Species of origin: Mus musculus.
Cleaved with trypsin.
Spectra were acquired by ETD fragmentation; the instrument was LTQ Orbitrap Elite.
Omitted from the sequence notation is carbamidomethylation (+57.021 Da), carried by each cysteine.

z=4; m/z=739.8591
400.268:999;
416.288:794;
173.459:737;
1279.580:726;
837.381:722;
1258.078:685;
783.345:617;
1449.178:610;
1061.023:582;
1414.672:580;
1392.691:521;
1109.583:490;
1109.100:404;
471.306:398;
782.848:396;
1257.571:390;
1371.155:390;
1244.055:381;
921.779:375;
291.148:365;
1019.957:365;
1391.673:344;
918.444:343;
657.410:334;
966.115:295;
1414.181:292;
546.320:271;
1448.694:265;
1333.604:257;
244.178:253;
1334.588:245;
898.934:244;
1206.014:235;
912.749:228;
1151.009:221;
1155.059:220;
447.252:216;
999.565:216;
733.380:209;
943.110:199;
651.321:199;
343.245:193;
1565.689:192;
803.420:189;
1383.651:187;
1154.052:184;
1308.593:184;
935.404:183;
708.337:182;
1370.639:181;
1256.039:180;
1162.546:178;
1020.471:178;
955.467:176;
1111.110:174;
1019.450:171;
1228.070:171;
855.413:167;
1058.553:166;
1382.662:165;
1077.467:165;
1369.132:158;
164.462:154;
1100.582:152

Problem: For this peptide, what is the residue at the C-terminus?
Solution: Lysine, K.

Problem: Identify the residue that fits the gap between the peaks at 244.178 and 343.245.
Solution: Spacing 99.067 -> valine (V), residue mass 99.068.

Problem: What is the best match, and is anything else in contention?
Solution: NSFERGENPLSDEQSNHDINSVAGVLK
Confidence in the match: almost certain

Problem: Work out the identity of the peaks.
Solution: 416.288 -> y_4, 244.178 -> z_2 +LK, 343.245 -> z_3 +V, 400.268 -> z_4 +G, 471.306 -> z_5 +A, 657.410 -> z_7 +SV, 999.565 -> z_10 +DIN, 733.380 -> z_14^2, 855.413 -> z_16^2 +DE, 898.934 -> z_17^2 +S, 955.467 -> z_18^2 +L, 1061.023 -> z_20^2 +NP, 1154.052 -> z_22^2 +GE, 651.321 -> c_5, 708.337 -> c_6 +G, 837.381 -> c_7 +E, 1151.009 -> c_20^2, 1244.055 -> c_22^2 +SV, 1279.580 -> c_23^2 +A, 1414.181 -> c_26^2 +GVL, 943.110 -> c_26^3, 1414.672 -> c_26^2 13C

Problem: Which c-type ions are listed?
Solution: c5, c6, c7, c20, c22, c23 and c26.